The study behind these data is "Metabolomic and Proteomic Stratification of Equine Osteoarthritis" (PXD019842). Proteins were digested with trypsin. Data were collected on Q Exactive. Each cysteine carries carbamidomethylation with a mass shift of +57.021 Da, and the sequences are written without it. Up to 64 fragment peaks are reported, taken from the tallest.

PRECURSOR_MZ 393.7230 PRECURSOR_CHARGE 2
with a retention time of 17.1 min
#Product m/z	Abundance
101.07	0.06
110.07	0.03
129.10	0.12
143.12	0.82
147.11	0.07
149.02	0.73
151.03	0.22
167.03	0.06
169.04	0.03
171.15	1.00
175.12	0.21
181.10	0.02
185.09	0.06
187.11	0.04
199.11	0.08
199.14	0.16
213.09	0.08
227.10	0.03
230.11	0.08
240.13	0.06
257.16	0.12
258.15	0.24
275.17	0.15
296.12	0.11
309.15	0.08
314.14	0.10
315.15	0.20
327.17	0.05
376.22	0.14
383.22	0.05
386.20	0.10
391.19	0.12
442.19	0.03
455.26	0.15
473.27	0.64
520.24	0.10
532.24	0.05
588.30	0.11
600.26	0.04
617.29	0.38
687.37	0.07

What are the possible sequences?
1. VVDPTQK | 99%

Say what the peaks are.
Imm-Q = 101.07; y1-H2O = 129.10; y1 = 147.11; a2 = 171.15; b2 = 199.14; y2-H2O = 257.16; y2-NH3 = 258.15; y2 = 275.17; internal DPT-H2O = 296.12; internal PTQ-H2O = 309.15; internal DPT = 314.14; internal PTQ = 327.17; y3 = 376.22; internal DPTQ = 442.19; y4-H2O = 455.26; y4 = 473.27; y5 = 588.30; y6 = 687.37

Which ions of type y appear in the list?
y1, y2, y3, y4, y5 and y6.